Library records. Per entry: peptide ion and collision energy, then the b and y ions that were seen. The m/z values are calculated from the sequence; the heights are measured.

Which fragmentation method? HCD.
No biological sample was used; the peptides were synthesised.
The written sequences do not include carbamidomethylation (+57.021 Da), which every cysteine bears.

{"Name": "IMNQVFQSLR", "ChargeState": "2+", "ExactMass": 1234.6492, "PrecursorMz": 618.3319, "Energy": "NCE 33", "msms": [[1122.572, 0.18, "y_9"], [991.532, 0.83, "y_8"], [877.489, 0.30, "y_7"], [749.430, 0.59, "y_6"], [650.362, 1.00, "y_5"], [586.302, 0.03, "b_5"], [561.790, 0.01, "y_9^2+"], [503.294, 0.21, "y_4"], [496.270, 0.02, "y_8^2+"], [487.233, 0.08, "b_4"], [439.248, 0.01, "y_7^2+"], [375.235, 0.19, "y_3"], [359.175, 0.09, "b_3"], [325.685, 0.01, "y_5^2+"], [288.203, 0.05, "y_2"], [245.132, 0.24, "b_2"], [175.119, 0.13, "y_1"]]}

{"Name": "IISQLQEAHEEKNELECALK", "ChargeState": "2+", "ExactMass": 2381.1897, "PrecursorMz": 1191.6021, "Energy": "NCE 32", "msms": [[1891.940, 0.14, "b_16"], [1699.796, 0.18, "y_14"], [1649.813, 0.15, "b_14"], [1570.753, 0.32, "y_13"], [1499.716, 0.77, "y_12"], [1362.657, 0.43, "y_11"], [1278.632, 0.22, "b_11"], [1233.614, 0.29, "y_10"], [1149.590, 0.28, "b_10"], [1118.549, 0.18, "b_19^2+"], [1104.572, 0.40, "y_9"], [1078.518, 0.75, "y_18^2+"], [1062.007, 0.24, "b_18^2+"], [1026.489, 0.44, "b_17^2+"], [1020.547, 0.34, "b_9"], [976.477, 0.22, "y_8"], [970.973, 0.23, "y_16^2+"], [946.473, 0.13, "b_16^2+"], [883.488, 0.15, "b_8"], [825.410, 0.16, "b_14^2+"], [812.451, 0.17, "b_7"], [733.391, 0.37, "y_6"], [683.409, 0.15, "b_6"], [620.307, 0.52, "y_5"], [555.350, 0.31, "b_5"], [491.265, 1.00, "y_4"], [442.266, 0.59, "b_4"], [331.234, 0.44, "y_3"], [260.197, 0.27, "y_2"], [227.175, 0.54, "b_2"]]}

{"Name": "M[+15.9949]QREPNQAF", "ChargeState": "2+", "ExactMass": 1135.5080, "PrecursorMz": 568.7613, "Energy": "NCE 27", "msms": [[989.480, 0.01, "y_8"], [971.436, 0.09, "b_8"], [900.399, 0.24, "b_7"], [861.421, 0.05, "y_7"], [772.341, 0.23, "b_6"], [705.320, 0.01, "y_6"], [658.298, 0.02, "b_5"], [576.278, 0.05, "y_5"], [561.245, 0.18, "b_4"], [486.222, 0.55, "b_8^2+"], [450.703, 1.00, "b_7^2+"], [432.202, 0.04, "b_3"], [431.214, 0.01, "y_7^2+"], [386.674, 0.15, "b_6^2+"], [365.182, 0.02, "y_3"], [329.652, 0.01, "b_5^2+"], [276.101, 0.03, "b_2"], [237.123, 0.16, "y_2"], [166.086, 0.15, "y_1"]]}

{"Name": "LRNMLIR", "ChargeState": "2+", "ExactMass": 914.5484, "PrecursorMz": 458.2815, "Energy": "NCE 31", "msms": [[741.444, 0.48, "b_6"], [646.370, 0.70, "y_5"], [628.360, 0.67, "b_5"], [532.328, 0.15, "y_4"], [515.276, 0.24, "b_4"], [401.739, 0.11, "y_6^2+"], [401.287, 0.11, "y_3"], [384.235, 0.05, "b_3"], [314.684, 0.03, "b_5^2+"], [288.203, 0.07, "y_2"], [270.192, 0.11, "b_2"], [258.142, 0.03, "b_4^2+"], [175.119, 1.00, "y_1"]]}

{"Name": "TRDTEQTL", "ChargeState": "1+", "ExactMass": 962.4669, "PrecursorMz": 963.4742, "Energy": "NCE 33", "msms": [[862.427, 0.16, "y_7"], [832.380, 0.32, "b_7"], [731.332, 0.19, "b_6"], [603.273, 1.00, "b_5"], [474.231, 0.10, "b_4"], [373.183, 0.43, "b_3"], [361.208, 0.13, "y_3"], [258.156, 0.24, "b_2"]]}

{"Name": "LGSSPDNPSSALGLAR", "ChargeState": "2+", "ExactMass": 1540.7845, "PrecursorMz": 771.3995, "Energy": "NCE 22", "msms": [[1367.680, 0.04, "b_15"], [1296.643, 0.06, "b_14"], [1284.654, 0.03, "y_13"], [1197.622, 0.60, "y_12"], [1183.559, 0.01, "b_13"], [1126.537, 0.08, "b_12"], [1100.569, 0.07, "y_11"], [1013.453, 0.03, "b_11"], [985.543, 0.21, "y_10"], [871.500, 0.89, "y_9"], [855.384, 0.02, "b_9"], [774.447, 0.07, "y_8"], [768.352, 0.03, "b_8"], [714.857, 0.10, "y_15^2+"], [687.415, 0.09, "y_7"], [686.347, 0.18, "y_14^2+"], [671.299, 0.17, "b_7"], [642.831, 0.40, "y_13^2+"], [600.383, 0.08, "y_6"], [599.315, 1.00, "y_12^2+"], [557.257, 0.14, "b_6"], [529.346, 0.10, "y_5"], [416.262, 0.16, "y_4"], [359.240, 0.03, "y_3"], [345.177, 0.14, "b_4"], [258.145, 0.03, "b_3"], [246.156, 0.12, "y_2"], [175.119, 0.06, "y_1"], [171.113, 0.03, "b_2"]]}

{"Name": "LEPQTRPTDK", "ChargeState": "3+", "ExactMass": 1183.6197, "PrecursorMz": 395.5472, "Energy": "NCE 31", "msms": [[845.448, 0.18, "y_7"], [717.389, 0.21, "y_6"], [471.754, 1.00, "y_8^2+"], [460.240, 0.04, "y_4"], [423.227, 0.06, "y_7^2+"], [363.187, 0.03, "y_3"], [262.140, 0.03, "y_2"], [243.134, 0.22, "b_2"], [147.113, 0.18, "y_1"]]}

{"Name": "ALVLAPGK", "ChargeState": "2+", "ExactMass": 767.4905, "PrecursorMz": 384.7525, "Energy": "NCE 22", "msms": [[697.461, 0.02, "y_7"], [584.377, 1.00, "y_6"], [485.308, 0.60, "y_5"], [468.318, 0.01, "b_5"], [397.281, 0.02, "b_4"], [372.224, 0.38, "y_4"], [349.234, 0.04, "y_7^2+"], [301.187, 0.57, "y_3"], [292.692, 0.21, "y_6^2+"], [284.197, 0.22, "b_3"], [243.158, 0.01, "y_5^2+"], [204.134, 0.01, "y_2"], [185.128, 0.62, "b_2"], [147.113, 0.01, "y_1"]]}

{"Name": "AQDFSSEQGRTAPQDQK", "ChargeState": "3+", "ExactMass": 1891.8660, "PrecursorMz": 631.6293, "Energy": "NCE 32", "msms": [[1000.517, 0.03, "y_9"], [847.392, 1.00, "y_15^2+"], [789.879, 0.42, "y_14^2+"], [716.345, 0.43, "y_13^2+"], [686.347, 0.02, "y_6"], [672.829, 0.15, "y_12^2+"], [629.313, 0.06, "y_11^2+"], [615.310, 0.18, "y_5"], [564.791, 0.06, "y_10^2+"], [500.762, 0.02, "y_9^2+"], [462.198, 0.02, "b_4"], [390.198, 0.05, "y_3"], [315.130, 0.18, "b_3"], [275.171, 0.22, "y_2"], [200.103, 0.35, "b_2"], [147.113, 0.06, "y_1"]]}

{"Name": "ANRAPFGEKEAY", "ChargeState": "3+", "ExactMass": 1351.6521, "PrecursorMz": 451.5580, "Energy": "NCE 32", "msms": [[971.506, 0.01, "b_9"], [940.441, 0.02, "y_8"], [843.411, 0.24, "b_8"], [843.388, 0.24, "y_7"], [714.368, 0.07, "b_7"], [696.320, 0.26, "y_6"], [657.347, 0.09, "b_6"], [641.315, 0.04, "y_11^2+"], [639.298, 0.04, "y_5"], [586.296, 0.16, "b_11^2+"], [584.293, 0.01, "y_10^2+"], [550.778, 0.18, "b_10^2+"], [510.256, 0.17, "y_4"], [470.724, 0.02, "y_8^2+"], [422.209, 0.02, "b_8^2+"], [413.226, 1.00, "b_4"], [357.688, 0.01, "b_7^2+"], [342.188, 0.59, "b_3"], [329.177, 0.11, "b_6^2+"], [255.643, 0.38, "b_5^2+"], [253.118, 0.04, "y_2"], [207.116, 0.10, "b_4^2+"], [186.087, 0.03, "b_2"], [182.081, 0.33, "y_1"], [171.598, 0.12, "b_3^2+"]]}

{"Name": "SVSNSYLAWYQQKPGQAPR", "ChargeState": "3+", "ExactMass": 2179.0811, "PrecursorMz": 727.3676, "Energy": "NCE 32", "msms": [[1358.696, 0.04, "y_11"], [1172.617, 0.23, "y_10"], [1009.554, 0.18, "y_9"], [953.982, 0.04, "y_16^2+"], [919.447, 0.12, "b_16^2+"], [881.495, 0.19, "y_8"], [753.437, 0.20, "y_7"], [679.852, 0.11, "y_11^2+"], [625.342, 1.00, "y_6"], [586.812, 0.15, "y_10^2+"], [528.289, 0.05, "y_5"], [343.209, 0.11, "y_3"], [274.140, 0.04, "b_3"], [272.172, 0.15, "y_2"], [187.108, 0.13, "b_2"], [175.119, 0.06, "y_1"]]}

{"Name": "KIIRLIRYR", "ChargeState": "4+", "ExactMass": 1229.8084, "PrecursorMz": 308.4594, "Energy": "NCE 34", "msms": [[495.322, 0.02, "y_7^2+"], [494.283, 0.01, "y_3"], [368.245, 1.00, "y_8^3+"], [360.729, 0.09, "y_5^2+"], [338.182, 0.06, "y_2"], [330.550, 0.25, "y_7^3+"], [304.187, 0.03, "y_4^2+"], [292.856, 0.02, "y_6^3+"], [247.645, 0.01, "y_3^2+"], [175.119, 0.34, "y_1"]]}

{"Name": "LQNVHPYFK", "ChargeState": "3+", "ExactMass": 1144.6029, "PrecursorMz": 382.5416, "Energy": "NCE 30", "msms": [[790.425, 0.06, "y_6"], [691.356, 0.17, "y_5"], [554.297, 1.00, "y_4"], [457.245, 0.24, "y_3"], [455.261, 0.01, "b_4"], [452.737, 0.05, "y_7^2+"], [395.716, 0.05, "y_6^2+"], [356.193, 0.09, "b_3"], [346.182, 0.17, "y_5^2+"], [294.181, 0.46, "y_2"], [277.652, 0.14, "y_4^2+"], [242.150, 0.14, "b_2"], [147.113, 0.44, "y_1"]]}